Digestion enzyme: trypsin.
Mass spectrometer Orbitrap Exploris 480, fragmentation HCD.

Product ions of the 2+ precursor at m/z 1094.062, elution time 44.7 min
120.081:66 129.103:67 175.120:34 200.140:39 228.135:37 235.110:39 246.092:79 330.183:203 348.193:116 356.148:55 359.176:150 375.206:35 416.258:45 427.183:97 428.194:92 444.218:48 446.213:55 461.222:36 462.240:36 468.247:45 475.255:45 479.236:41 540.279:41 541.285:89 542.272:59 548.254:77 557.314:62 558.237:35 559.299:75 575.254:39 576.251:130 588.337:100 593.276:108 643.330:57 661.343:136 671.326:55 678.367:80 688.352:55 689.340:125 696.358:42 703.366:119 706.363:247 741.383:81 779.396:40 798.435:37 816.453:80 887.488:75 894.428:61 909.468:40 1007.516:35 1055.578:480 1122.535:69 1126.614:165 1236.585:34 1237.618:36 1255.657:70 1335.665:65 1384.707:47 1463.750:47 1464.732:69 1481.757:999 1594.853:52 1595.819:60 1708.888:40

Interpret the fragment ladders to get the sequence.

For the precursor at m/z 1094.062 in charge state 2+, the neutral mass is 2186.109 Da.

The y-ion series, read from the C-terminus, with a start of 19.018 (water plus a proton):
y 475.255: +456.237 = a gap of unknown composition
y 588.337: +113.082 = L/I
y 703.366: +115.029 = D
y 816.453: +113.087 = L/I
y 887.488: +71.035 = A
y 1055.578: +168.090 = tentatively A + P, order unknown
y 1126.614: +71.036 = A
y 1255.657: +129.043 = E
y 1384.707: +129.050 = E
y 1481.757: +97.050 = P
y 1594.853: +113.096 = L/I
y 1708.888: +114.035 = N
Taking the last y ion from MH+ leaves 478.23 = a gap of unknown composition

b series, read from the N-terminus, starting from a proton (1.007):
b2 235.110: +234.103 = tentatively A + Y, or F + S, or H + P, order unknown
b3 348.193: +113.083 = L/I
b4 479.236: +131.043 = M
b5 593.276: +114.040 = N
b6 706.363: +113.087 = L/I

The steps fix [234.103]LMNLPEEA[168.090]ALDL[456.237], where a mass stands for residues that they leave open. Mass does not tell L from I, so L stands for either.

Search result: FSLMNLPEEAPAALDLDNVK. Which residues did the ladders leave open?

234.103 = FS (calculated 234.100)
168.090 = PA (calculated 168.090)
456.237 = DNVK (calculated 456.233)
Whole peptide: calculated 2186.093 Da, measured 2186.109.

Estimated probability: 99%
Peak labels: 1481.757: y14, 1055.578: y10, 706.363: b6, 330.183: b3-18, 1126.614: y11, 359.176: internal-LMN, 576.251: b5-17, 689.340: b6-17, 703.366: y6, 348.193: b3, 593.276: b5, 588.337: y5, 427.183: internal-PEEA, 741.383: y14^2, 678.367: a6, 816.453: y7, 246.092: internal-MN, 887.488: y8, 1255.657: y12, 1464.732: y14-17, 129.103: y1-18, 120.081: Imm-F, 356.148: internal-PEE, 446.213: internal-SLMN, 688.352: b6-18, 1594.853: y15, 1384.707: y13, 1463.750: y14-18, 468.247: internal-PAALD, 475.255: y4, 479.236: b4, 1708.888: y16, 235.110: b2, 200.140: internal-NL-28, 798.435: y7-18, 228.135: internal-NL, 461.222: b4-18